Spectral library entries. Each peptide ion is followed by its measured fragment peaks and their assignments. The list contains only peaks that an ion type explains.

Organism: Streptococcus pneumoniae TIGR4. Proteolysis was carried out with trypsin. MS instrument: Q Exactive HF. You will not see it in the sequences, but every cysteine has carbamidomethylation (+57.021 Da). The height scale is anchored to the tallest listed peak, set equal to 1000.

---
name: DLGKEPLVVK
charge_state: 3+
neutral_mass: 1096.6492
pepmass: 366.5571
mz: [84.081, 86.097, 129.102, 147.113, 201.123, 228.171, 229.116, 246.180, 297.154, 310.213, 315.168, 345.250, 412.216, 414.236, 525.276, 543.280, 555.384, 684.424]
relInt: [385, 423, 738, 326, 1000, 56, 51, 234, 77, 170, 68, 122, 42, 40, 48, 46, 193, 72]
ion: ["Imm-K-NH3", "Imm-L/I", "y1-H2O", "y1", "a2", "y2-H2O", "b2", "y2", "internal GKE-H2O", "internal PLV", "internal GKE", "y3", "internal GKEP", "b4", "b5-H2O", "b5", "y5", "y6"]
Confidence in the match: 99%